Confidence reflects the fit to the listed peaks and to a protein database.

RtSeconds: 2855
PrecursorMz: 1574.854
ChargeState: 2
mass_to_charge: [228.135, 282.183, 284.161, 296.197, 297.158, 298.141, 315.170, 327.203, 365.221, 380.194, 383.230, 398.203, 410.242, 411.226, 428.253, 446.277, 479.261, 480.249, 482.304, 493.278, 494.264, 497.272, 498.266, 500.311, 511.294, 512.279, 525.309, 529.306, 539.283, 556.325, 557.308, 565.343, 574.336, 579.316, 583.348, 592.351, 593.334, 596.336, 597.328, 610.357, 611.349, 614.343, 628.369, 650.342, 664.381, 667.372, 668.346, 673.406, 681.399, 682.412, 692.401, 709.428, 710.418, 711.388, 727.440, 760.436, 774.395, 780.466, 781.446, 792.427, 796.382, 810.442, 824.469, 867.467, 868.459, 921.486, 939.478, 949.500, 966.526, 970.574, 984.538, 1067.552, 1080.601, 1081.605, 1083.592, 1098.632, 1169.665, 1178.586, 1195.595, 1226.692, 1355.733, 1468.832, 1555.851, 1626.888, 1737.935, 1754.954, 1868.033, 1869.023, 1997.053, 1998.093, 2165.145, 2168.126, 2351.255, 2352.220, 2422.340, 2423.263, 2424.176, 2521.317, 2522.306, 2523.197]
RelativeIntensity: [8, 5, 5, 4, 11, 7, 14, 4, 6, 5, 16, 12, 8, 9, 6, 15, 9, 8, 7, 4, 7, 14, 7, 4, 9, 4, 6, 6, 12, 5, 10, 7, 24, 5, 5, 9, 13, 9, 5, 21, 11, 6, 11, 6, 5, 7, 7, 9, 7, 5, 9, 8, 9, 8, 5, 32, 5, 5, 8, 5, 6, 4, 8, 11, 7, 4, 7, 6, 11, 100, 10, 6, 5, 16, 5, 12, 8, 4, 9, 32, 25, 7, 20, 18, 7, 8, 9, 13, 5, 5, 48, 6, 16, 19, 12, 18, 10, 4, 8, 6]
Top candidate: LNSLTVVAGEPAELQASIEGAQPISVQWLK
Probability correct: 0.99
Modified residues: none
Chemical formula: C141H230N36O45
Monoisotopic mass: 3147.6816 Da
Share of listed intensity explained: 63%
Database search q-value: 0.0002
Neutral mass: 3147.693 Da
Assigned peaks: y8+ at 970.574, y20+ at 2165.145, y11+ at 1226.692, y6+ at 760.436, y12+ at 1355.733, y4+ at 574.336, b6-H2O+ at 610.357, y14+ at 1555.851, y15+ at 1626.888, y22+ at 2351.255, b11+ at 1081.605, y3+ at 446.277, b3+ at 315.170, y17+ 13C at 1869.023, y9+ at 1098.632, int. PAELQ at 539.283, b6-NH3+ at 611.349, b10-H2O+ at 966.526, b6+ at 628.369, b3-H2O+ at 297.158, b10+ at 984.538, y4-NH3+ at 557.308, y5+ at 673.406, b4-NH3+ at 411.226, y17+ at 1868.033, b7-NH3+ at 710.418, b5-H2O+ at 511.294, int. PISVQW at 711.388, y16+ at 1754.954, b2+ at 228.135, b8-NH3+ at 781.446, y10+ at 1169.665, b7-H2O+ at 709.428, b4-H2O+ at 410.242, y24+ 13C at 2522.306, b3-NH3+ at 298.141, y16-NH3+ at 1737.935, y13+ at 1468.832, b4+ at 428.253, b5+ at 529.306, b7+ at 727.440, y18+ at 1997.053, b8-H2O+ at 780.466, y4-H2O+ at 556.325, int. VVAG at 327.203, y24+ at 2521.317, b5-NH3+ at 512.279

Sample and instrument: Sample origin: Sus scrofa domesticus. The proteins were cleaved with trypsin. MS2 spectra: HCD, acquired on Q Exactive HF.